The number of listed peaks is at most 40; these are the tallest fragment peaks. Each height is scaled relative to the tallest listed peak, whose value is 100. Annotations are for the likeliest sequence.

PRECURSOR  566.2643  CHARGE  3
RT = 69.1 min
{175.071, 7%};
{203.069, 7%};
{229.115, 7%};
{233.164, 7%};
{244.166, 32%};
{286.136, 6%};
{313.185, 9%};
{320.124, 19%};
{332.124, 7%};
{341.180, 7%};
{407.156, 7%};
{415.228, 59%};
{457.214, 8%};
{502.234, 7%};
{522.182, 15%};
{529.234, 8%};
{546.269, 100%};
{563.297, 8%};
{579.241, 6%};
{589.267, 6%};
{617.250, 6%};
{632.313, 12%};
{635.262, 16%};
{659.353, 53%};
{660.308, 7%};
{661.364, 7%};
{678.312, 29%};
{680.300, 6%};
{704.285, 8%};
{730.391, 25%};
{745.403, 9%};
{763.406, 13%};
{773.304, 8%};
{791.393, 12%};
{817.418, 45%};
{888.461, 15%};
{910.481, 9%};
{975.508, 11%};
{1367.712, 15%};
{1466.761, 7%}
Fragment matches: 244.166 -> y2; 415.228 -> y4; 546.269 -> y5; 659.353 -> y6; 730.391 -> y7; 817.418 -> y8; 888.461 -> y9; 975.508 -> y10; 791.393 -> y16++; 203.069 -> b2; 407.156 -> b4; 522.182 -> b5; 635.262 -> b6; 341.180 -> y3-NH3; 529.234 -> y5-NH3; 332.124 -> b3-H2O; 617.250 -> b6-H2O; 704.285 -> b7-H2O; 175.071 -> a2; 320.124 -> int. FGD
Shortlist: {"DSFGDLSSASAIMGNPK": "99%"}
PTMs: none
Molecular formula: C71H113N19O27S
Calculated mass: 1695.7774 Da
Precursor error: -3.7 ppm
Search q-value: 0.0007
Measured neutral mass: 1695.771 Da
Peptide ends: one end was not made by the enzyme
Residues the ladder does not order: F3-G4, G14-N15, P16-K17

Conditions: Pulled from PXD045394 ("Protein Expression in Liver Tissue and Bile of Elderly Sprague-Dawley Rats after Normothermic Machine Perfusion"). Taxon: Rattus norvegicus. Sample details: strain: Sprague-Dawley; material: liver tissue. The digestion used trypsin. Instrument for these spectra: impact II.